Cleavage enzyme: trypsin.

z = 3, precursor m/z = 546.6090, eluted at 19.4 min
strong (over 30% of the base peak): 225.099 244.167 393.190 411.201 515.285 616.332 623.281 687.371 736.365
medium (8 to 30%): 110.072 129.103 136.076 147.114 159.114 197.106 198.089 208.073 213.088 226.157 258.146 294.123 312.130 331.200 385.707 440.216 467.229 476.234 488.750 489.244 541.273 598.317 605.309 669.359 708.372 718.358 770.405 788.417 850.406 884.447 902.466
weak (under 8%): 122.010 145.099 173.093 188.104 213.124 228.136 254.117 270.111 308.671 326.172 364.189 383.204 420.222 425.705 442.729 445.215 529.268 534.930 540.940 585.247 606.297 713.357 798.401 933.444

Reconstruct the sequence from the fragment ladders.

Precursor: m/z 546.6090; charge: 3+; neutral mass: 1636.805 Da.

Stepping through the y ions from the C-terminus, beginning from water plus a proton (19.018):
y1 147.114: +128.096 = K
y2 244.167: +97.053 = P
y3 331.200: +87.033 = S
y5 515.285: +184.085 = perhaps P + S (order unknown)
y6 616.332: +101.047 = T
y7 687.371: +71.039 = A
y8 788.417: +101.046 = T
y9 902.466: +114.049 = N
Mass difference, last y ion to MH+: 735.35 = residues left unassigned

With a proton (1.007) as the starting point, the b ladder from the N-terminus reads:
b2 225.099: +224.092 = perhaps H + S (order unknown)
b3 312.130: +87.031 = S
b4 411.201: +99.071 = V
b6 623.281: +212.080 = perhaps D + P (order unknown)
b7 736.365: +113.084 = L/I
b8 850.406: +114.041 = N

That gives {224.092}SV{212.080}LNTAT{184.085}SPK; these steps do not settle the rest. L is written for L/I.

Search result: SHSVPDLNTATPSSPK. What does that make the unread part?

Gap 224.092 -> SH (224.091)
Gap 212.080 -> PD (212.080)
Gap 184.085 -> PS (184.085)
Peptide mass: 1636.806 Da (calculated).

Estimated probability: 99%
Ions assigned: y1 = 147.114, y2 = 244.167, y3 = 331.200, y5 = 515.285, y5++ = 258.146, y6 = 616.332, y6++ = 308.671, y7 = 687.371, y8 = 788.417, y9 = 902.466, b2 = 225.099, b3 = 312.130, b4 = 411.201, b6 = 623.281, b7 = 736.365, b8 = 850.406, b8++ = 425.705, b9++ = 476.234, y1-H2O = 129.103, y2-H2O = 226.157, y6-H2O = 598.317, y7-H2O = 669.359, y8-H2O = 770.405, y8-H2O++ = 385.707, y9-H2O = 884.447, y9-H2O++ = 442.729, y12-H2O++ = 605.309, b3-H2O = 294.123, b4-H2O = 393.190, b7-H2O = 718.358, b9-H2O = 933.444, b9-H2O++ = 467.229, a2 = 197.106, a4 = 383.204, a7 = 708.372, precursor-NH3+++ = 540.940, int. TA-CO = 145.099, int. TA = 173.093, int. PD = 213.088, int. LN = 228.136, int. PDL = 326.172, int. PDLN = 440.216, immonium H = 110.072, precursor-NH3+++ iso1 = 541.273